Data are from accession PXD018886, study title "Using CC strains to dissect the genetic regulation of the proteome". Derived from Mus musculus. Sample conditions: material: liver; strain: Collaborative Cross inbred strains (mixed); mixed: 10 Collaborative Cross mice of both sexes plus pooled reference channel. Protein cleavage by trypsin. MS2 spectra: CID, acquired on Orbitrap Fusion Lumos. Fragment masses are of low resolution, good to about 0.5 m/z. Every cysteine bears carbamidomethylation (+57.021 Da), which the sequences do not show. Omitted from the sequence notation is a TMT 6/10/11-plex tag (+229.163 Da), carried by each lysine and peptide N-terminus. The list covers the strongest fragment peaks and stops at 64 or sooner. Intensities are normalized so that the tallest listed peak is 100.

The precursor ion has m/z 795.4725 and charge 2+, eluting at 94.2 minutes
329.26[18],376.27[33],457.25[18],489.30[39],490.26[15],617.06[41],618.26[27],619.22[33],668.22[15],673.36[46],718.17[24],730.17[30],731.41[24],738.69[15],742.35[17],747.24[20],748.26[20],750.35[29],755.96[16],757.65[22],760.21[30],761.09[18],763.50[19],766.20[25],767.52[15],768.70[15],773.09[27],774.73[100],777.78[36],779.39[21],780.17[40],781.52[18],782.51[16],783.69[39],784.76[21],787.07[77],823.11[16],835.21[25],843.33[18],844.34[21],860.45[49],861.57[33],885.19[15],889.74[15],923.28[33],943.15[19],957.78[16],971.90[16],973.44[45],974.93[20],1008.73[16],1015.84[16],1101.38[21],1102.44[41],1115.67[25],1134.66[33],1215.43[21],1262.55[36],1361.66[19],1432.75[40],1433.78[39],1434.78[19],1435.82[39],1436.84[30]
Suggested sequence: VQCILEELK, 99%
PTMs: only the fixed ones
Formula: C65[13C]8H126N14[15N]2O20S
Mass error: +2.5 ppm
Explained intensity: 22%
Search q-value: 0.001
Taxon: Mus musculus
Peak identities:
329.26[18] b1+,376.27[33] y1+,457.25[18] b2+,489.30[39] y2+,490.26[15] y2+ isotope,617.06[41] b3+,618.26[27] ?,619.22[33] ?,668.22[15] ?,673.36[46] ?,718.17[24] ?,730.17[30] b4+,731.41[24] ?,738.69[15] ?,742.35[17] ?,747.24[20] y4+,748.26[20] ?,750.35[29] ?,755.96[16] ?,757.65[22] ?,760.21[30] ?,761.09[18] ?,763.50[19] ?,766.20[25] ?,767.52[15] ?,768.70[15] ?,773.09[27] ?,774.73[100] ?,777.78[36] ?,779.39[21] ?,780.17[40] ?,781.52[18] ?,782.51[16] ?,783.69[39] ?,784.76[21] ?,787.07[77] ?,823.11[16] ?,835.21[25] ?,843.33[18] b5+,844.34[21] ?,860.45[49] y5+,861.57[33] y5+ isotope,885.19[15] ?,889.74[15] ?,923.28[33] ?,943.15[19] ?,957.78[16] ?,971.90[16] ?,973.44[45] y6+,974.93[20] ?,1008.73[16] ?,1015.84[16] ?,1101.38[21] b7+,1102.44[41] ?,1115.67[25] ?,1134.66[33] ?,1215.43[21] ?,1262.55[36] ?,1361.66[19] ?,1432.75[40] ?,1433.78[39] ?,1434.78[19] ?,1435.82[39] ?,1436.84[30] ?